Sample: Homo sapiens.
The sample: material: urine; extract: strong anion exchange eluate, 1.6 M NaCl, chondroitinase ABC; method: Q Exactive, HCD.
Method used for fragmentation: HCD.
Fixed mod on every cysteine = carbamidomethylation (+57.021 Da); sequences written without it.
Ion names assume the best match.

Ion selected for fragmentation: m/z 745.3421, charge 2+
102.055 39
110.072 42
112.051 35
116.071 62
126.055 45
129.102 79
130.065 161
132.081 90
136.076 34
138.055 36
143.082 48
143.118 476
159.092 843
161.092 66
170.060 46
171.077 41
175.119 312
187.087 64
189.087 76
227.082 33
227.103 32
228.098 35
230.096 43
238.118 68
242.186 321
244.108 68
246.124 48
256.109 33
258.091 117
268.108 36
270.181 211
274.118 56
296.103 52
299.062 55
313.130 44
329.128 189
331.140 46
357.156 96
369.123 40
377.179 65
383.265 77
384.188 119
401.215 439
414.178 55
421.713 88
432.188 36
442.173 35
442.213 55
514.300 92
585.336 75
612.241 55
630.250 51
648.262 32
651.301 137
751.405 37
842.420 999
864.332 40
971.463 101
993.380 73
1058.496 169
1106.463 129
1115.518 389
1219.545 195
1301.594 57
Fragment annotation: immonium E 102.055, immonium W 159.092, a2 161.092, b2-H2O 171.077, y1 175.119, b2 189.087, internal EP 227.103, internal PC-CO 230.096, internal WG 244.108, internal SW-CO 246.124, internal SW-H2O 256.109, internal PC 258.091, internal SW 274.118, internal SWG-H2O 313.130, internal PCA 329.128, internal SWG 331.140, b3-H2O 357.156, y3-NH3 384.188, y3 401.215, b4-H2O 414.178, y7++ 421.713, b4 432.188, internal PCAL 442.213, y4 514.300, y5 585.336, b6-H2O 630.250, b6 648.262, y11++ 651.301, y7 842.420, y8 971.463, y9 1058.496, y10 1115.518, y11 1301.594
Peptide: TSWGSEPCALPER
Certainty: confident
PTMs: only the fixed ones; Theoretical neutral mass: 1488.6667 Da; Precursor error: +2.0 ppm; Share of listed intensity explained: 65%; Protein: Prostate-specific antigen (KLK3, P07288); Location: 227-239; Organism: Homo sapiens; Neutral mass: 1488.670 Da; Stretches of unproven order: T1-S2, P7-C8, P11-E12